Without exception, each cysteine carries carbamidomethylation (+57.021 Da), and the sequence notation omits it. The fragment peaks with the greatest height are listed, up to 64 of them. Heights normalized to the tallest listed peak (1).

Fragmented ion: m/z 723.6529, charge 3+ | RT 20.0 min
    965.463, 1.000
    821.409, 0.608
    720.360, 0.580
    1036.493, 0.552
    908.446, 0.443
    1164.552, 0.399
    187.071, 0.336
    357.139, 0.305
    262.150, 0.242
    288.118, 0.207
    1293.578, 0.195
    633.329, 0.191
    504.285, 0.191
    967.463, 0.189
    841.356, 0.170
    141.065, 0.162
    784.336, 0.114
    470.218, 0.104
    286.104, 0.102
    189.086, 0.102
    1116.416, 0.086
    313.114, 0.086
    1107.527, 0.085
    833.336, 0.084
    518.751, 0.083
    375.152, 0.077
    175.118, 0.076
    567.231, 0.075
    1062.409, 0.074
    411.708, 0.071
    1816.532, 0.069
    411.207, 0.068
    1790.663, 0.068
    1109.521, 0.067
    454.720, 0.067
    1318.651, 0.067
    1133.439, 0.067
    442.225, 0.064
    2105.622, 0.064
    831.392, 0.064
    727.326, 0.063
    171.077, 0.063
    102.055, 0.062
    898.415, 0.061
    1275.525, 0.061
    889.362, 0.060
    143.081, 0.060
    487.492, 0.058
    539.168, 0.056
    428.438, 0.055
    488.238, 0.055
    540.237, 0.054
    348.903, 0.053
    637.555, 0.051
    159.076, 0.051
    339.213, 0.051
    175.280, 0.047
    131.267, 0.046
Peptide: ADTSLNNCEGAAGSTSEKSRN, probability 99%
Theoretical neutral mass: 2167.9400 Da
Protein match: AN1-type zinc finger protein 5 (ZFAND5, O76080)
Location: 69-89
Precursor neutral mass: 2167.937 Da
Stretches of unproven order: A1-D2, K18-N21
Identified fragments:
102.055  imm E
143.081  int AA
159.076  a2+
171.077  int TS-H2O
187.071  b2+
189.086  int TS
288.118  b3+
357.139  b4-H2O+
375.152  b4+
411.207  y7++
411.708  y7++ M+1
454.720  y8++
470.218  b5-H2O+
488.238  b5+
504.285  y4+
518.751  y10++
633.329  y5+
720.360  y6+
727.326  y14++
784.336  y15++
821.409  y7+
841.356  y16++
908.446  y8+
965.463  y9+
1036.493  y10+
1062.409  b10+
1107.527  y11+
1116.416  b11-NH3+
1133.439  b11+
1164.552  y12+
1293.578  y13+

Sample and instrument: In terms of species, the sample is from Homo sapiens. Sample conditions: extract: diGly (K-epsilon-GG) ubiquitin remnant enrichment; method: triplex SILAC (light/medium/heavy), basic reversed-phase fractionation, Q Exactive; silac mix: light lenalidomide 1 uM, medium lenalidomide 0.1 uM, heavy DMSO; fraction: 4. Fragmentation method: HCD.